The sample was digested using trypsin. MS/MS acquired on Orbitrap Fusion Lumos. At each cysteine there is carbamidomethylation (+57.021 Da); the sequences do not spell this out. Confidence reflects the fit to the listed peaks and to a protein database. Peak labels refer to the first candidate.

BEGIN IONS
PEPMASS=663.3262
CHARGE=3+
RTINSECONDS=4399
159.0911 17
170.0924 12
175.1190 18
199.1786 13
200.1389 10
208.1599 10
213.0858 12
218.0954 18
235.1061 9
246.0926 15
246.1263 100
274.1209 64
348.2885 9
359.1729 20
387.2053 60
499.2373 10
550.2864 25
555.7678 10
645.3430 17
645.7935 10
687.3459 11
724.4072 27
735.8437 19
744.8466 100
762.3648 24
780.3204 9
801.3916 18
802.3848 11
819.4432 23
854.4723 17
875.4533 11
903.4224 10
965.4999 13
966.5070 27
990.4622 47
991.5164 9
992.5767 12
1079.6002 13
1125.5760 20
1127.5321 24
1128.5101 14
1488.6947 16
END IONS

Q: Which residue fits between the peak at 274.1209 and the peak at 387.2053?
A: The spacing of 113.0844 matches leucine or isoleucine (L/I), whose residue mass is 113.0841.

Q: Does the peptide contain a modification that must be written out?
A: Nope.

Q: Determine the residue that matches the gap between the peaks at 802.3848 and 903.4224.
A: Delta = 101.0376; match: threonine (T) (residue mass 101.0477).

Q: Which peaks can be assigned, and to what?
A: 175.1190 (y1), 246.1263 (a2), 274.1209 (b2), 387.2053 (b3), 645.7935 (y10++), 687.3459 (y5), 735.8437 (y12-H2O++), 744.8466 (y12++), 801.3916 (y13++), 802.3848 (y6), 903.4224 (y7), 990.4622 (y8), 1127.5321 (y9), 1488.6947 (y12)

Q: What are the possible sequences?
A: CLLIPTYHSTDFEVHR (confidence 99%)

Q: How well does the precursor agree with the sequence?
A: The calculated value is m/z 663.3280, and the resulting error is -2.7 ppm.

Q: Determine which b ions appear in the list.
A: b2 and b3.